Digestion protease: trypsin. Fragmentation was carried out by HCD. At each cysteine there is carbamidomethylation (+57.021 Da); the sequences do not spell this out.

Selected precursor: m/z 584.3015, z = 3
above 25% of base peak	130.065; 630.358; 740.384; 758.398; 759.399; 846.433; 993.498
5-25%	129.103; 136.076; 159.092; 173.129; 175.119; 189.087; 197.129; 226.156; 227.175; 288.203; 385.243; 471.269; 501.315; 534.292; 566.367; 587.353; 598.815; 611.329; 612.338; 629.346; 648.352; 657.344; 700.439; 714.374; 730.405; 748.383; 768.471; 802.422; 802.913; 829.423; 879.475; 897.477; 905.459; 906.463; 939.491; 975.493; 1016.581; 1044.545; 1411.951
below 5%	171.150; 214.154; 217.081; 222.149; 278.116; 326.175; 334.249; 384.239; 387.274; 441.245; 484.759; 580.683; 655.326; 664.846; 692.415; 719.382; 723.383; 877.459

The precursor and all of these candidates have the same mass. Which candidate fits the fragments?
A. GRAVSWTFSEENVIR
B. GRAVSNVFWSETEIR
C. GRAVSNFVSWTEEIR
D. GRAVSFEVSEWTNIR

Option A: GRAVSWTFSEENVIR.

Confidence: secure
Peak annotations: 175.119: y1, 288.203: y2, 387.274: y3, 501.315: y4, 630.358: y5, 759.399: y6, 846.433: y7, 993.498: y8, 384.239: b4, 471.269: b5, 657.344: b6, 758.398: b7, 905.459: b8, 975.493: y8-H2O, 740.384: b7-H2O, 730.405: a7, 189.087: internal-SE-CO, 217.081: internal-SE, 159.092: immonium W, 906.463: b8 M+1